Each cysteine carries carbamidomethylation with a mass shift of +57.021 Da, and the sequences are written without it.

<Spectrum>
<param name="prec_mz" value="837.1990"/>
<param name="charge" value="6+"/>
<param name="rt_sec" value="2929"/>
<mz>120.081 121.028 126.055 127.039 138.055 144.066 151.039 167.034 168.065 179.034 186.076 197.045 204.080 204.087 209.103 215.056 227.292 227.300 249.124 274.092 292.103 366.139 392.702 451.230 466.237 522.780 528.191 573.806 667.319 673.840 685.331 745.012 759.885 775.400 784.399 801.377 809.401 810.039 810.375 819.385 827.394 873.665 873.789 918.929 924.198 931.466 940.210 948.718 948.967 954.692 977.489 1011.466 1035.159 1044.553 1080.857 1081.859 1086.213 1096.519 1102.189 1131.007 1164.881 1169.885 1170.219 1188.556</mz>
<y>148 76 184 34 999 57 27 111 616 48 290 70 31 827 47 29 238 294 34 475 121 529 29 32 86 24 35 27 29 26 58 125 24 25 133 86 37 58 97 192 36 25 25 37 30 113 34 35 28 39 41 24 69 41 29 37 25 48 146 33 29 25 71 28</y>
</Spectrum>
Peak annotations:
b2: 209.103
b4: 451.230
b6: 685.331
b7: 784.399
b7++: 392.702
b8: 931.466
b8++: 466.237
b9: 1044.553
b9++: 522.780
b6-H2O: 667.319
HexNAc fragment oxonium: 138.055
HexNAc fragment oxonium: 144.066
HexNAc-2H2O oxonium: 168.065
HexNAc-H2O oxonium: 186.076
HexNAc oxonium: 204.087
HexHexNAc oxonium: 366.139
Hex2HexNAc oxonium: 528.191
Y1+++: 1102.189
Y2+++: 1169.885
immonium F: 120.081
Y2+++ 13C: 1170.219
Match: HAELSFVFLTDGVTGNDSLHESAHSM(+15.99)RK plus an N-glycan near 1915 Da; its composition is open, taking the precursor as the M+2 isotope peak
Probability correct: 90%
Runners-up: none in contention

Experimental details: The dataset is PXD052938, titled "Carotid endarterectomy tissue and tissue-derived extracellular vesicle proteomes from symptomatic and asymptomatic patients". The sample was obtained from Homo sapiens. Digestion of the proteins employed trypsin. Mass spectrometer: Orbitrap Exploris 480. Fragmentation method: HCD.